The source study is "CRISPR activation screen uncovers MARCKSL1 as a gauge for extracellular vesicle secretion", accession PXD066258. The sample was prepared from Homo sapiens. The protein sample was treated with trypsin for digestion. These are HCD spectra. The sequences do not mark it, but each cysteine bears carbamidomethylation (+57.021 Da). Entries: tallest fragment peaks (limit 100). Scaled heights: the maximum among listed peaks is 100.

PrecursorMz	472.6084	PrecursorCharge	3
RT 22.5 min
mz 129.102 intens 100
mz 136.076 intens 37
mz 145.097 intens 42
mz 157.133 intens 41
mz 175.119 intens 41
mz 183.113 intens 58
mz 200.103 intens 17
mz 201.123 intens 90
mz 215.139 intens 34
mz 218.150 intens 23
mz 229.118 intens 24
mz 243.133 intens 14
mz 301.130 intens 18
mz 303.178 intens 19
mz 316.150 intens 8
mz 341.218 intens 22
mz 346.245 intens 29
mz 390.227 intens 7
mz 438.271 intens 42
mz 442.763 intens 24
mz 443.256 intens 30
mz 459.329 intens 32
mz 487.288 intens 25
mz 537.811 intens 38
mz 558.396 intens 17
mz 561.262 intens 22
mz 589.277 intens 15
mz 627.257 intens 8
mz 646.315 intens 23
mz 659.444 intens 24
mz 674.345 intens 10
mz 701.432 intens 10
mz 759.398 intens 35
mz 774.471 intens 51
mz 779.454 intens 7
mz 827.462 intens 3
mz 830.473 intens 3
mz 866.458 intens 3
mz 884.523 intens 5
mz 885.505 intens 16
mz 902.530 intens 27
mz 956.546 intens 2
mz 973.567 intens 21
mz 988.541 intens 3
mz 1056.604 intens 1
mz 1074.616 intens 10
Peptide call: EVITAQDTVIKAK
Certainty: high, 99%
Other contenders: none
Modified residues: none
Formula: C62H110N16O21
Precursor error: +0.2 ppm
Bond coverage: 10 of 12
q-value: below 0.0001
From protein: Structural maintenance of chromosomes protein 2 (SMC2, O95347)
Protein positions: 880-892
Observed mass: 1414.803 Da
Stretches of unproven order: E1-V2, A12-K13
What each peak is: {"129.102": "y1-H2O", "200.103": "internal AQ", "201.123": "a2", "215.139": "internal IT", "218.150": "y2", "229.118": "b2", "316.150": "internal DTV", "346.245": "y3", "442.763": "y8-H2O(2+)", "459.329": "y4", "487.288": "y9(2+)", "537.811": "y10(2+)", "558.396": "y5", "659.444": "y6", "774.471": "y7", "884.523": "y8-H2O", "885.505": "y8-NH3", "902.530": "y8", "956.546": "y9-NH3", "973.567": "y9", "1056.604": "y10-H2O", "1074.616": "y10"}